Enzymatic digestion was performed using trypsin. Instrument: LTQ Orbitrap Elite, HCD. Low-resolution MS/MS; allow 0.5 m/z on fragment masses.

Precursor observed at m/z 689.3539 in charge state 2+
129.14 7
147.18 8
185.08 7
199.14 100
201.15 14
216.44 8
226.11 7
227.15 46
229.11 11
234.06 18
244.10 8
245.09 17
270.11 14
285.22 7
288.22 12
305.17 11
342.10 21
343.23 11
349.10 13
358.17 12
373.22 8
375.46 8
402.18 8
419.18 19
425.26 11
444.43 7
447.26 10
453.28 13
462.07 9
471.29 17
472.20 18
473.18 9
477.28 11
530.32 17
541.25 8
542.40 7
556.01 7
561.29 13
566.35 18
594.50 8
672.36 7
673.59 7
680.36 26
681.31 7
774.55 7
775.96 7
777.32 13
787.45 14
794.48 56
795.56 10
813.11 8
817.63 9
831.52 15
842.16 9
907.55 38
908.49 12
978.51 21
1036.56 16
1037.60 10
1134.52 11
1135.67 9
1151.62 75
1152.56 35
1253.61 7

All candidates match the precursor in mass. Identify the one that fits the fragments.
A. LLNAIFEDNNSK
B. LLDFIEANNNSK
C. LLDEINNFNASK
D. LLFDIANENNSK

Option C. Count of matched b and y ions: 7 for A, 8 for B, 13 for C and 8 for D.

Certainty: secure
Matched peaks: y(1)-H2O+ (129.14), y(1)+ (147.18), a(2)+ (199.14), b(2)+ (227.15), y(2)+ (234.06), y(3)-NH3+ (288.22), y(3)+ (305.17), b(3)+ (342.10), y(4)-NH3+ (402.18), y(4)+ (419.18), b(4)-H2O+ (453.28), b(4)+ (471.29), y(5)+ or b(5)-H2O+ (566.35), y(7)+ (794.48), y(7)+ isotope (795.56), y(8)+ (907.55), y(8)+ isotope (908.49), y(9)+ (1036.56), y(9)+ isotope (1037.60), y(10)-NH3+ (1134.52), y(10)-NH3+ isotope (1135.67), y(10)+ (1151.62), y(10)+ isotope (1152.56)